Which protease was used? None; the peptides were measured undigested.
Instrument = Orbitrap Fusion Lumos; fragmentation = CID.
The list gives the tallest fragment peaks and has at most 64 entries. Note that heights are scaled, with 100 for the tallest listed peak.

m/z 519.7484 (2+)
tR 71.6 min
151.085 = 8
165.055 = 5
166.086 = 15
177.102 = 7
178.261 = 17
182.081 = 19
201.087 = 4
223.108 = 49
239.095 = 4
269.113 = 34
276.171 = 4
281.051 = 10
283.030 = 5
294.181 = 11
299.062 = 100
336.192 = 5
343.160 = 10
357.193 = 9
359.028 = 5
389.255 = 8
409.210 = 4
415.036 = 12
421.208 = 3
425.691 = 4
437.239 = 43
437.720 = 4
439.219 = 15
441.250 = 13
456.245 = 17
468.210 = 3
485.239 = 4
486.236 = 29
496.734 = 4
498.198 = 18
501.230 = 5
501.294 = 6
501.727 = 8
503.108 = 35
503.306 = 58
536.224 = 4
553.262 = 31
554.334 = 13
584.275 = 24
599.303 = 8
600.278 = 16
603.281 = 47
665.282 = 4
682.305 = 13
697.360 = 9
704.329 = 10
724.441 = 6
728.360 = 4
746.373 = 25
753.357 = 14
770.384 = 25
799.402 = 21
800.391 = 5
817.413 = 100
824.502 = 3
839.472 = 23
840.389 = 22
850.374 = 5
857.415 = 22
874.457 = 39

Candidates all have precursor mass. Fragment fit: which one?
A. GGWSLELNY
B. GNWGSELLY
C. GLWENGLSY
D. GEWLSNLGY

C, i.e. GLWENGLSY.

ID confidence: high
Peak assignments: 269.113 y2 | 553.262 y5 | 486.236 b4 | 770.384 b7 | 857.415 b8 | 840.389 b8-NH3 | 182.081 y1 | 600.278 b5 | 439.219 y4 | 753.357 b7-NH3 | 682.305 y6 | 357.193 b3 | 850.374 y7-H2O | 665.282 y6-NH3 | 421.208 y4-H2O
Looks chimeric with: NEVIM(ox)TIGF, charge 2, m/z 520.26; its peaks: 166.086 y1 | 223.108 y2 | 336.192 y3 | 343.160 b3 | 437.239 y4 | 456.245 b4 | 584.275 y5 | 603.281 b5 | 697.360 y6 | 704.329 b6 | 817.413 b7